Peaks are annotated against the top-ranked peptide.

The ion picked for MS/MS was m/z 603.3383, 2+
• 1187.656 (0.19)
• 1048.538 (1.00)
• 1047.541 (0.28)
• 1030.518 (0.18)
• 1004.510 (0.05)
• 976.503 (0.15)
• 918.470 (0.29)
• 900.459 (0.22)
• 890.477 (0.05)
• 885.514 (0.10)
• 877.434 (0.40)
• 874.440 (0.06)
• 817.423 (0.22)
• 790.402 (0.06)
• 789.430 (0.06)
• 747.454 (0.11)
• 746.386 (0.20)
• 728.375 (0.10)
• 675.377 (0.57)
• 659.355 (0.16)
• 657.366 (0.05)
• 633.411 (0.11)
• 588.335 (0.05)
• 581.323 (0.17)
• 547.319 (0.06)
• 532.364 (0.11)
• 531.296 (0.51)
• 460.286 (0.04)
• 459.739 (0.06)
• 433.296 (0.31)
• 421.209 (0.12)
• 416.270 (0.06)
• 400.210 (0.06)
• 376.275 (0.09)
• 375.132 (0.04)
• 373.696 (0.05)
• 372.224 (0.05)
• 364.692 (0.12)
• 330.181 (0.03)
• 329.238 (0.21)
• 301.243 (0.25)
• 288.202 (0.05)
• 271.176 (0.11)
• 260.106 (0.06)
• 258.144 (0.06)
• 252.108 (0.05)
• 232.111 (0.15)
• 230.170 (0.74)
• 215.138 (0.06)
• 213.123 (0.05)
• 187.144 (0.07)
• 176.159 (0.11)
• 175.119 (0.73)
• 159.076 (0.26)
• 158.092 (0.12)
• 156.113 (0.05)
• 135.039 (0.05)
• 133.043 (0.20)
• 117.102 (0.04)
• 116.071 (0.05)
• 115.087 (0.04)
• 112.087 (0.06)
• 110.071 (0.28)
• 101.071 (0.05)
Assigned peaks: {"y1 +R": 175.119, "y2 +I": 288.202, "y4 +AT": 460.286, "y5 +S": 547.319, "y6 +Q": 675.377, "y7 +D": 790.402, "y8 +S": 877.434, "b1 +[+229.1629]-V": 329.238, "b2 +S": 416.270, "b3 +D": 531.296, "b4 +Q": 659.355, "b5 +S": 746.386, "b6 +A": 817.423, "b7 +T": 918.470, "y1-17": 158.092, "y2-17": 271.176, "y3-17": 372.224, "y6-18": 657.366, "b5-18": 728.375, "b7-18": 900.459, "a1": 301.243, "a6": 789.430, "a7": 890.477, "int. SA": 159.076, "int. TI-28": 187.144, "int. TI": 215.138, "imm Q": 101.071, "imm R-17": 112.087, "cleaved tag": 230.170}
Proposed peptides: {"[+229.1629]-VSDQSATIR": "99%"}
Modified residues: a TMT 6/10/11-plex tag on the N-terminus; Precursor error: +0.5 ppm; Share of listed intensity explained: 56%; Cleavages seen: 8 of 8; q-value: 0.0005; From protein: Protein transport protein Sec31A (NEMVEDRAFT_v1g100359, A7S107); Location: 208-216; Taxon: Nematostella vectensis; Measured neutral mass: 1204.662 Da; Order not fixed by the main ion series: none

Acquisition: The specimen is from Nematostella vectensis. Experimental condition: material: decellularized mesoglea (extracellular matrix). The proteins underwent trypsin digestion. Tandem mass spectra were obtained on Q Exactive.